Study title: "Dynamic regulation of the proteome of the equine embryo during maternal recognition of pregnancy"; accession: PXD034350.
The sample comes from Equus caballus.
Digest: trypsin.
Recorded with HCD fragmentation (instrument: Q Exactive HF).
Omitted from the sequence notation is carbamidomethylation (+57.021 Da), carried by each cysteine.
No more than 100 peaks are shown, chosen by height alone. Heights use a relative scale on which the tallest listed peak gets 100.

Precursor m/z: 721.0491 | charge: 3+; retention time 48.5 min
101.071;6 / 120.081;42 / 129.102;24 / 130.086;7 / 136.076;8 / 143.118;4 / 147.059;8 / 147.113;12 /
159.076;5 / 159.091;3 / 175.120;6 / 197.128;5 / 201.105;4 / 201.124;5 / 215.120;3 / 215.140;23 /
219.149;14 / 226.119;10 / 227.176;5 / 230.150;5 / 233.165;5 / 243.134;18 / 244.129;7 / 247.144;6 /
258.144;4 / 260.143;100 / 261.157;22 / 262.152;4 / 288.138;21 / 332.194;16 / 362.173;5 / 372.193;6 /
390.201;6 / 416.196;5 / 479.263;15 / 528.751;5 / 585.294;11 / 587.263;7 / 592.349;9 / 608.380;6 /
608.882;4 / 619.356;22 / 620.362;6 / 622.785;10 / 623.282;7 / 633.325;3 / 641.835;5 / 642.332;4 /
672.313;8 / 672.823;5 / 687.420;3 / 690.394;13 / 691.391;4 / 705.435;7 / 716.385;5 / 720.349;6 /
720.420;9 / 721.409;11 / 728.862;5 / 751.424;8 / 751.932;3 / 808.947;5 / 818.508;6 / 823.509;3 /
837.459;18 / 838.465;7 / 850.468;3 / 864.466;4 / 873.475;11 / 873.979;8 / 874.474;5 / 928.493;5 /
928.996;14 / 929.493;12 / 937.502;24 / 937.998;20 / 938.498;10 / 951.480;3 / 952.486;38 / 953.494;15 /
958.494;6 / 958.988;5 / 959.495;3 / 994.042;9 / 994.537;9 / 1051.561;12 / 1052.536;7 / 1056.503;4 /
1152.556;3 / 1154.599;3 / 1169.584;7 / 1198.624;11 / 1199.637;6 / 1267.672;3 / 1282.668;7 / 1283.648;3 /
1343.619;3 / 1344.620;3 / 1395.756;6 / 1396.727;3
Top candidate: (+43.01)-MLQEDELRDAVLLLFANK
How sure: moderate
Lower-ranked matches: none
Observed mass: 2160.125 Da
Matched peaks:
  260.143 a2
  120.081 imm(F)
  937.502 y16^2
  129.102 y1-H2O
  215.140 internal EL-CO
  261.157 y2
  288.138 b2
  937.998 y16^2 isotope
  243.134 internal EL
  332.194 y3
  479.263 y4
  928.996 y16-NH3^2
  929.493 y16-NH3^2 isotope
  147.113 y1
  873.475 y15^2
  622.785 b10^2
  938.498 y16^2 2nd isotope
  994.537 y17^2 isotope
  592.349 y5
  994.042 y17^2
  147.059 a1
  873.979 y15^2 isotope
  672.313 b11^2
  244.129 y2-NH3
  130.086 y1-NH3
  623.282 b10^2 isotope
  705.435 y6
  587.263 b9^2
  818.508 y7
  101.071 imm(Q)
  928.493 y16-H2O^2
  728.862 b12^2
  874.474 y15^2 2nd isotope
  227.176 internal LL
  416.196 b3
  808.947 y14^2
  864.466 y15-H2O^2
  1343.619 b11
  1344.620 b11 isotope